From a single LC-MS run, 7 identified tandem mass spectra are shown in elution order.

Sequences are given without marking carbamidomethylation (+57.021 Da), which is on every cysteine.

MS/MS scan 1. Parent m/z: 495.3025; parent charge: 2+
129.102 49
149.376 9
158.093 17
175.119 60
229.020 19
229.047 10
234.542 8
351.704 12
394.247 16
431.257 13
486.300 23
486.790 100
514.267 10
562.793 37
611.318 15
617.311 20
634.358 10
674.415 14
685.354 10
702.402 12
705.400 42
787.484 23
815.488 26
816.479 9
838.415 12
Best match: KRAAQFLR
Confidence: firm
Fragment matches:
y1-NH3 158.093
y1 175.119
b6++ 351.704
y7++ 431.257
precursor-H2O++ 486.300
precursor-NH3++ 486.790
y5 634.358
b6 702.402
y6 705.400
b7 815.488

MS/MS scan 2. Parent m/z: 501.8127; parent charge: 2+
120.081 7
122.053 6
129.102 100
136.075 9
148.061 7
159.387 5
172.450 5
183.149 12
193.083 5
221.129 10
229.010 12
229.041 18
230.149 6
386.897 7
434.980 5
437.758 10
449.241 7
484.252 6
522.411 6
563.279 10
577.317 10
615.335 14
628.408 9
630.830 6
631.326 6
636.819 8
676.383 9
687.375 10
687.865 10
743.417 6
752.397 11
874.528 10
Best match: KVVVTKTVE
Confidence: good
Fragment matches:
y1 148.061
y8++ 437.758
y5 577.317
y6 676.383
y8 874.528

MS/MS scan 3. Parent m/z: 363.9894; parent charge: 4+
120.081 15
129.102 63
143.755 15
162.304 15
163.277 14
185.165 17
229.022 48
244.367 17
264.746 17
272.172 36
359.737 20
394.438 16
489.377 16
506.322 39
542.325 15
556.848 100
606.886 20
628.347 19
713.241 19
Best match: KLVTVIRSGVKPR
Confidence: good
Fragment matches:
y2 272.172
precursor-NH3++++ 359.737
y9++ 506.322
y10++ 556.848

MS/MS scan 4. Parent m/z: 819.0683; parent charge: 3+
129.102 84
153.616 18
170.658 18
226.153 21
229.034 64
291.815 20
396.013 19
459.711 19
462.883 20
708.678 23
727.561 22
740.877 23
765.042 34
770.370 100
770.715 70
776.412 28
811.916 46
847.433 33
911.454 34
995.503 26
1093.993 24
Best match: KEAGGGGVGGPGAKSAAQAAAQTNSNAAG
Confidence: good
Fragment matches:
b18++ 740.877
b10 770.370
b19++ 776.412
b20++ 811.916
b21++ 847.433
b22++ 911.454
b13 995.503

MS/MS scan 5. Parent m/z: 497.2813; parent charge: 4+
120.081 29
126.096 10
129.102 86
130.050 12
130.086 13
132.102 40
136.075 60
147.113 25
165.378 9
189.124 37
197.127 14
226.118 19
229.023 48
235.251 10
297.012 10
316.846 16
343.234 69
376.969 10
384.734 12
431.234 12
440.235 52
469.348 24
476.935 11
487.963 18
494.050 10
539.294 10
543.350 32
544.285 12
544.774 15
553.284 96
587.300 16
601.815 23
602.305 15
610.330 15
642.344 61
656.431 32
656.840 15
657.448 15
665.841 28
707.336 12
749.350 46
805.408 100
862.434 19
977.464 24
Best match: KPSEPRPSPEPQISIPVK
Confidence: good
Fragment matches:
y1-H2O 129.102
y1-NH3 130.086
y1 147.113
y3 343.234
b8-H2O++ 431.234
b8++ 440.235
y5 543.350
b10-H2O++ 544.285
b10-NH3++ 544.774
b10++ 553.284
b11++ 601.815
y6 656.431
b12-H2O++ 656.840
b12++ 665.841
b8-NH3 862.434

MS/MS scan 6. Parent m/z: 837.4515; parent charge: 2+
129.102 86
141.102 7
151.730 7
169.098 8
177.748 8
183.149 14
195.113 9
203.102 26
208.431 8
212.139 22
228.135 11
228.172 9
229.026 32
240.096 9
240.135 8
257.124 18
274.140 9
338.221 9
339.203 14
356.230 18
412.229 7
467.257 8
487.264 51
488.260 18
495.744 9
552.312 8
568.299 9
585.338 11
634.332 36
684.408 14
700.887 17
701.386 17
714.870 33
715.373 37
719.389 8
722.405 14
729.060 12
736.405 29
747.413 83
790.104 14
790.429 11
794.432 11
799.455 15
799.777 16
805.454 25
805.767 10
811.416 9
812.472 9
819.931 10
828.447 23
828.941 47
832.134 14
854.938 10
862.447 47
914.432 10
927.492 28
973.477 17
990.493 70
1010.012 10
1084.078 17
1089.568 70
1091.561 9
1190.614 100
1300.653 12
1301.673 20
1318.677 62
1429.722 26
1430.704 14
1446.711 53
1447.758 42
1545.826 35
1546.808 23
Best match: KVQQTVQDLFGRAPS
Confidence: firm
Fragment matches:
internal-AP-CO 141.102
internal-AP 169.098
y2 203.102
internal-VQ 228.135
b2 228.172
internal-QQ 257.124
y3 274.140
b3-H2O 338.221
b3-NH3 339.203
b3 356.230
y4-H2O 412.229
b4-NH3 467.257
y5 487.264
y9++ 495.744
b5-NH3 568.299
b5 585.338
y6 634.332
b6 684.408
b12++ 700.887
b12++ isotope 701.386
y13-H2O++ 714.870
y13-H2O++ isotope 715.373
b13++ 736.405
y7 747.413
b7 812.472
precursor-H2O++ 828.447
precursor-NH3++ 828.941
y8 862.447
b8 927.492
y9-NH3 973.477
y9 990.493
y10 1089.568
y11 1190.614
y12-H2O 1300.653
y12-NH3 1301.673
y12 1318.677
y13-NH3 1429.722
y13 1446.711
y14 1545.826

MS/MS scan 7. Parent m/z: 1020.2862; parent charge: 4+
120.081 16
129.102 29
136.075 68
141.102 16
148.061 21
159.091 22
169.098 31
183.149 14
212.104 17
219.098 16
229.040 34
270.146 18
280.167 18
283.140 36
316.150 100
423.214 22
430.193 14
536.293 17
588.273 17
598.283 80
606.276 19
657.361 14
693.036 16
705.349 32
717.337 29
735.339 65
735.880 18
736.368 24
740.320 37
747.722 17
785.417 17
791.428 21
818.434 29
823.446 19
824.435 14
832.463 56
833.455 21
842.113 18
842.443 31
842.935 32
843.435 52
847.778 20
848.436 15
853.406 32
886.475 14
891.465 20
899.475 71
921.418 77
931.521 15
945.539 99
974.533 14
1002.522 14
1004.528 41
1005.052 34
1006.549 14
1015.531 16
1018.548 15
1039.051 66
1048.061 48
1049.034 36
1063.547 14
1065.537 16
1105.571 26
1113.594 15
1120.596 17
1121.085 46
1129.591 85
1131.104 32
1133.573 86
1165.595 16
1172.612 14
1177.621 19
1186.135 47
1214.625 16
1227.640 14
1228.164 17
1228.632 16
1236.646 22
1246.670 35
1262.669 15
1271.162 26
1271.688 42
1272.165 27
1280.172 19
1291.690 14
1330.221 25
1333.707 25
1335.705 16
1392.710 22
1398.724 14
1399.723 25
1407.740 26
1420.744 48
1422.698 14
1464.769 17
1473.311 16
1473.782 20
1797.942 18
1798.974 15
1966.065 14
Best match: KDKAEFILPNGQEVDLPISYLTSVSSLIVWHPANPAE
Confidence: firm
Fragment matches:
immonium F 120.081
immonium Y 136.075
internal-PA-CO 141.102
y1 148.061
immonium W 159.091
internal-PA 169.098
internal-PN 212.104
y2 219.098
internal-PAN 283.140
y3 316.150
internal-VWH 423.214
y4 430.193
y6 598.283
y7-H2O 717.337
y7 735.339
b13++ 735.880
b14++ 785.417
b7 832.463
b15++ 842.935
b15++ isotope 843.435
b16++ 899.475
y8 921.418
b8 945.539
b18++ 1004.528
b19-H2O++ 1039.051
b19++ 1048.061
b20-H2O++ 1120.596
b20-NH3++ 1121.085
b20++ 1129.591
y10 1133.573
b21-NH3++ 1177.621
b21++ 1186.135
b22-H2O++ 1227.640
b22-NH3++ 1228.164
y11-H2O 1228.632
b22++ 1236.646
y11 1246.670
b23-H2O++ 1271.162
b23++ 1280.172
y12 1333.707
b26-H2O++ 1407.740
y13 1420.744
b27-NH3++ 1464.769
b16 1797.942
b36++ 1966.065

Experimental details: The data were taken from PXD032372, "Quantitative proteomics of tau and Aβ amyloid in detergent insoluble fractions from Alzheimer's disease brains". Sample source (organism): Homo sapiens. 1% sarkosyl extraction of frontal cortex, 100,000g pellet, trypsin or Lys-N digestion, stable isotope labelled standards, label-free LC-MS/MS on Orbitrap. The sample: material: frontal cortex; clinical group: Alzheimer's disease. Digest: Lys-N. Setup: Orbitrap Eclipse, HCD.